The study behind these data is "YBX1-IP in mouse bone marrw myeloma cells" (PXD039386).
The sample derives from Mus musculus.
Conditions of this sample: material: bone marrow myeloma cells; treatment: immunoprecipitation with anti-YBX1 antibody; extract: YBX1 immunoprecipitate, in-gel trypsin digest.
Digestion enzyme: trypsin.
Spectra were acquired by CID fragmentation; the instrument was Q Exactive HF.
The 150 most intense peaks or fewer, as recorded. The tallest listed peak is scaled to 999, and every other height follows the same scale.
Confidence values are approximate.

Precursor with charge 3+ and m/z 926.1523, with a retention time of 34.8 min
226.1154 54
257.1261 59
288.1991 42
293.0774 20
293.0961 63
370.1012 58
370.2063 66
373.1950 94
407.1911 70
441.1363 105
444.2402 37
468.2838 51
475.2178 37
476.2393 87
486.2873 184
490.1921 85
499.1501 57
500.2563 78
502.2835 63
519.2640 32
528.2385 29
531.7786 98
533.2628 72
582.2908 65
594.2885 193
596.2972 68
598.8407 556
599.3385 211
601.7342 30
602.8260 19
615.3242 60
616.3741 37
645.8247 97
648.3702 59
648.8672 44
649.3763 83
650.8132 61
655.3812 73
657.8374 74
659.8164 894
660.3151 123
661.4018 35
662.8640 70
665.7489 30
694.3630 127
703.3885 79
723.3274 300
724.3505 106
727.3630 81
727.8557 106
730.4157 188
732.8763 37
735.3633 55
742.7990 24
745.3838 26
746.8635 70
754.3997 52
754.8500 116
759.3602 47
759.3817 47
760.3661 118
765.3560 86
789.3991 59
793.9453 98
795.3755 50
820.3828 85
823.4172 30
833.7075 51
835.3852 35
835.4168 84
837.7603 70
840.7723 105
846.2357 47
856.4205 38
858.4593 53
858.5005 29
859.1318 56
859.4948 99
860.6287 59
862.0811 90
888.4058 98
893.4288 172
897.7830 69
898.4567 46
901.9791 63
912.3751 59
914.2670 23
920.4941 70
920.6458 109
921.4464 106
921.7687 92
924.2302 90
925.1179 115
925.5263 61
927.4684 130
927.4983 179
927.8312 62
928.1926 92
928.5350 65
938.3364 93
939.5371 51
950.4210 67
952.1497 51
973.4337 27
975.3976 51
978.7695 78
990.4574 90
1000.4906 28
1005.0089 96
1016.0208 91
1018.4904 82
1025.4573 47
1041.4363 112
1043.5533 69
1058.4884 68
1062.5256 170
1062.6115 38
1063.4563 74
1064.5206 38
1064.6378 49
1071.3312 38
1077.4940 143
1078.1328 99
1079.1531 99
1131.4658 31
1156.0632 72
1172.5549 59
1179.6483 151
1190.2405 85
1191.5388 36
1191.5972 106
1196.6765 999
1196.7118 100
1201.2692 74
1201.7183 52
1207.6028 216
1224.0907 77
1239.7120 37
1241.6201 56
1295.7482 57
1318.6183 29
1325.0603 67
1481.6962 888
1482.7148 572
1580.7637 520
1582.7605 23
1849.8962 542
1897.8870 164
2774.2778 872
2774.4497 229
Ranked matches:
  (pyro)-EQPEKEPELQQYVPQLQNNTILR (0.35)
Peak annotations:
mz,ion
1196.68,y10
659.82,b11^2+
1481.70,b12
598.84,y10^2+
1580.76,b13
723.33,b6
599.34,y10^2+ iso1
594.29,b5
730.42,y6
486.29,y8^2+
1062.53,b9
1179.65,y10-NH3
660.32,b11^2+ iso1
793.95,y13^2+
820.38,b7
370.21,internal LQQ
650.81,b11-H2O^2+
648.37,y11^2+
1172.55,b10-H2O
1295.75,y11
648.87,y11^2+ iso1
288.20,y2
475.22,b8^2+
616.37,y5
1318.62,b11